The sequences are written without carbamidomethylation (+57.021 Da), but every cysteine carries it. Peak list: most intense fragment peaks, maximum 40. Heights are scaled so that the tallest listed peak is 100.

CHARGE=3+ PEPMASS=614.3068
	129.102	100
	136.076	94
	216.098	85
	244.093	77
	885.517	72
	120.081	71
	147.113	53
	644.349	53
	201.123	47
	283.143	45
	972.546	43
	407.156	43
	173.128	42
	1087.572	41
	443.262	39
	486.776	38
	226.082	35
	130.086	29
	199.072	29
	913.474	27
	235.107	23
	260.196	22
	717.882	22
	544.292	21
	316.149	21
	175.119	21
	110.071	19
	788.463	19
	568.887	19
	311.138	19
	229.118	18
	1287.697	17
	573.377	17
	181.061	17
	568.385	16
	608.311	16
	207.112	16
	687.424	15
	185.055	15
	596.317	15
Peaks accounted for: 147.113 [y1]; 260.196 [y2]; 573.377 [y5]; 788.463 [y7]; 885.517 [y8]; 443.262 [y8 2+]; 972.546 [y9]; 486.776 [y9 2+]; 1087.572 [y10]; 544.292 [y10 2+]; 1287.697 [y12]; 644.349 [y12 2+]; 717.882 [y13 2+]; 244.093 [b2]; 407.156 [b3]; 129.102 [y1-H2O]; 130.086 [y1-NH3]; 226.082 [b2-H2O]; 216.098 [a2]; 608.311 [p-H2O 3+]; 173.128 [SL-CO internal]; 201.123 [SL internal]; 207.112 [FS-CO internal]; 229.118 [LD internal]; 235.107 [FS internal]; 283.143 [YF-CO internal]; 311.138 [YF internal]; 316.149 [SLD internal]; 120.081 [imm(F)]; 136.076 [imm(Y)]
Shortlist:
1. NEYFSLDSPTNGKQIK | secure
Modifications: none | Chemical formula: C81H125N21O28 | Theoretical neutral mass: 1839.9003 Da | Explained intensity: 86% | Order not shown by the fragments: N1-E2, S5-L6, T10-N11, G12-Q14

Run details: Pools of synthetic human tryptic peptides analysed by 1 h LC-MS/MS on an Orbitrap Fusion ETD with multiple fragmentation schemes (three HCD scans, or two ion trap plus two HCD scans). Sample conditions: run type: standard. The fragmentation method was HCD. No biological sample was used; the peptides were synthesised.